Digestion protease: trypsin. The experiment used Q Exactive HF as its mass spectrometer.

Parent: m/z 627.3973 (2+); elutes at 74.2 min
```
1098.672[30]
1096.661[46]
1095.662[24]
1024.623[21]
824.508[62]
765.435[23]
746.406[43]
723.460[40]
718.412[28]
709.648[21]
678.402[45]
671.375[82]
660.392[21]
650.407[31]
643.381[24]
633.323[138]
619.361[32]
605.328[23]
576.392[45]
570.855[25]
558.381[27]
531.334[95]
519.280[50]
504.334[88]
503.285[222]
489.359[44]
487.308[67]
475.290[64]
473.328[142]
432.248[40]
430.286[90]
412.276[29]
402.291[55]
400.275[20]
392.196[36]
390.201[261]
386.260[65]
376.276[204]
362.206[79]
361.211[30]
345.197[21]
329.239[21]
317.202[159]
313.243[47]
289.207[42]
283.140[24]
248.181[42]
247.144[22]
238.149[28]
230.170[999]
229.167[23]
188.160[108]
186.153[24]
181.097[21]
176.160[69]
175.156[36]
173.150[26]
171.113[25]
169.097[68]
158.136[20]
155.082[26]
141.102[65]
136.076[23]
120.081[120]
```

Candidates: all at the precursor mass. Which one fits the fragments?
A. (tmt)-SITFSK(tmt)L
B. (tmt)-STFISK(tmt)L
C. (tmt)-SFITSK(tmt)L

A

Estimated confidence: fairly high
Fragment assignments:
230.170 tag ion
317.202 b1
120.081 immonium F
531.334 b3
430.286 b2
824.508 y5
402.291 a2
678.402 b4
576.392 y3
489.359 y2
289.207 a1
723.460 y4
650.407 a4
412.276 b2-H2O
558.381 y3-H2O
765.435 b5
660.392 b4-H2O